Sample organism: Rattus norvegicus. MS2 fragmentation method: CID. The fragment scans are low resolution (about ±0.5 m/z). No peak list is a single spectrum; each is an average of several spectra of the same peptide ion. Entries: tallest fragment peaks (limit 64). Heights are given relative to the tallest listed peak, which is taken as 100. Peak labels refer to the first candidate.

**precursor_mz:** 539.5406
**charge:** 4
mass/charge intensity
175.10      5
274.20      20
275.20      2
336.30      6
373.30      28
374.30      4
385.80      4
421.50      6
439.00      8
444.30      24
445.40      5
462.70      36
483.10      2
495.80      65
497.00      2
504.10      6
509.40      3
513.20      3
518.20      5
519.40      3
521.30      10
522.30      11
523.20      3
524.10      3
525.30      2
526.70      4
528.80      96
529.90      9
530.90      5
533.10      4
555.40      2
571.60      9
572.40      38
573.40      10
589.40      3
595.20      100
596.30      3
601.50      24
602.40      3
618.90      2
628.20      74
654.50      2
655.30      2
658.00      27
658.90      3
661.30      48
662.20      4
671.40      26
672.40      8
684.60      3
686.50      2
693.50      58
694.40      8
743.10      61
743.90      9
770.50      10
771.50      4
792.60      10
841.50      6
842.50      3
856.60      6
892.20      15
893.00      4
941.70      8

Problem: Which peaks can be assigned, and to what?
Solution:
175.10,y1
274.20,y2
373.30,y3
374.30,y3 iso1
385.80,y7^2
444.30,y4
445.40,y4 iso1
462.70,b12^3
495.80,b13^3
513.20,b4
528.80,b14^3
571.60,b15^3
572.40,y5
573.40,y5 iso1
595.20,b16^3
601.50,b10^2
628.20,b17^3
658.00,b11^2
661.30,b18^3
671.40,y6
672.40,y6 iso1
693.50,b12^2
743.10,b13^2
770.50,y7
771.50,y7 iso1
792.60,b14^2
841.50,y8
856.60,b15^2
892.20,b16^2

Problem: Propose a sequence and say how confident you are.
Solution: HHHTEVTPDFIAVVQAVVR
Confidence in the match: 0.99
Lower-ranked matches: n/a

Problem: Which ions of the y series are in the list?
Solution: y1, y2, y3, y4, y5, y6, y7 and y8.

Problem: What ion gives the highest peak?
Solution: Ion: b16^3. m/z: 595.20. Corresponds to the first 16 residues (HHHTEVTPDFIAVVQA), charge 3+.

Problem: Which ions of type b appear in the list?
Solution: b4, b10, b11, b12, b13, b14, b15, b16, b17 and b18.

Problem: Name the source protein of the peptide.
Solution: Glutathione hydrolase 1 proenzyme (Ggt1, P07314), residues 530 to 548.